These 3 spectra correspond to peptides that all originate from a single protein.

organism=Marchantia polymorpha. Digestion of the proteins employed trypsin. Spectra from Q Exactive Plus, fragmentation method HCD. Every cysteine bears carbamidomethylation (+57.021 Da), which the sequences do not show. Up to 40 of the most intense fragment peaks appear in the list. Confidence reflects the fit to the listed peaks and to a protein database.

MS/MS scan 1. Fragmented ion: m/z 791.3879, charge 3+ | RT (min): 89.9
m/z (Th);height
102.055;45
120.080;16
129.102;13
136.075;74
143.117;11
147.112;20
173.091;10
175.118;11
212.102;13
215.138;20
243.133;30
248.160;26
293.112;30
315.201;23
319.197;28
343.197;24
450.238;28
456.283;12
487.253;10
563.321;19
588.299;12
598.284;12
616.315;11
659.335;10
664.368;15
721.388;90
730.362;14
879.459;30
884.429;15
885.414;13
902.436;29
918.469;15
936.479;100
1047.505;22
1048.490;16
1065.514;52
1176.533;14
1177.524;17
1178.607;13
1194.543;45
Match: ATGILCNTAYELEGSAGTLMATK
Estimated confidence: very high, 99%
Assignments: 102.055: immonium E; 129.102: y(1)-H2O+; 136.075: immonium Y; 147.112: y(1)+; 173.091: b(2)+; 212.102: b(3)-H2O+; 215.138: int TL; 243.133: int EL; 248.160: y(2)+; 293.112: int YE; 315.201: a(4)+; 319.197: y(3)+; 343.197: b(4)+; 450.238: y(4)+; 456.283: b(5)+; 563.321: y(5)+; 616.315: b(6)+; 664.368: y(6)+; 721.388: y(7)+; 730.362: b(7)+; 879.459: y(9)+; 884.429: b(9)-H2O+; 885.414: b(9)-NH3+; 902.436: b(9)+; 918.469: y(10)-H2O+; 936.479: y(10)+; 1176.533: b(11)-H2O+; 1177.524: b(11)-NH3+; 1178.607: y(12)+; 1194.543: b(11)+

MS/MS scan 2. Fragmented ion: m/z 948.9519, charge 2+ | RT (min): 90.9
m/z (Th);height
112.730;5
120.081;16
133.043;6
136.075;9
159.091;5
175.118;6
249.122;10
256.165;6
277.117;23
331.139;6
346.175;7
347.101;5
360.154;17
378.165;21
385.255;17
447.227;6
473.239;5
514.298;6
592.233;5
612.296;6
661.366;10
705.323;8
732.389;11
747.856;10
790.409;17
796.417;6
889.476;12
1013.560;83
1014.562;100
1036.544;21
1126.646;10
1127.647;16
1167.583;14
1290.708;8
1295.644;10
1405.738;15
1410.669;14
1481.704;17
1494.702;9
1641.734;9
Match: AALCADQMFVEFEPIR
Estimated confidence: very high, 99%
Assignments: 120.081: immonium F; 133.043: immonium C(cam); 175.118: y(1)+; 256.165: b(3)+; 347.101: int CAD; 385.255: y(3)+; 514.298: y(4)+; 661.366: y(5)+; 790.409: y(6)+; 889.476: y(7)+; 1036.544: y(8)+; 1167.583: y(9)+; 1295.644: y(10)+; 1410.669: y(11)+; 1481.704: y(12)+; 1641.734: y(13)+

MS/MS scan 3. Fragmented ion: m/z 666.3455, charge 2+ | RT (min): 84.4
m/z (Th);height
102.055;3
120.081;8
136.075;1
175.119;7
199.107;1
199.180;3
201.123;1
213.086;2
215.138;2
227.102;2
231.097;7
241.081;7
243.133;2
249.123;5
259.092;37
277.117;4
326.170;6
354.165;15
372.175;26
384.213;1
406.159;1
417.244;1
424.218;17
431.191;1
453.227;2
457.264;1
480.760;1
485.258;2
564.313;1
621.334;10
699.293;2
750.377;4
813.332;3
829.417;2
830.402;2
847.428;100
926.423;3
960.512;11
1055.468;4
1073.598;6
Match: EELLPEGFLER
Estimated confidence: very high, 99%
Assignments: 102.055: a(1)+; 120.081: immonium F; 175.119: y(1)+; 199.107: int PE-CO; 215.138: int EL-CO; 227.102: int PE; 231.097: a(2)+; 241.081: b(2)-H2O+; 243.133: int EL; 259.092: b(2)+; 354.165: b(3)-H2O+; 372.175: b(3)+; 417.244: y(3)+; 424.218: y(7)++; 431.191: int PEGF; 457.264: a(4)+; 480.760: y(8)++; 485.258: b(4)+; 564.313: y(4)+; 621.334: y(5)+; 750.377: y(6)+; 829.417: y(7)-H2O+; 830.402: y(7)-NH3+; 847.428: y(7)+; 960.512: y(8)+; 1073.598: y(9)+

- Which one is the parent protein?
  Glycosyltransferase (AXG93_4510s1110, A0A176WDY9).

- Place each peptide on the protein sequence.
  AALCADQMFVEFEPIR (90-105), ATGILCNTAYELEGSAGTLMATK (212-234), EELLPEGFLER (331-341).

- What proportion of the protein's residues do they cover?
  Coverage = 50/540 residues = 9%.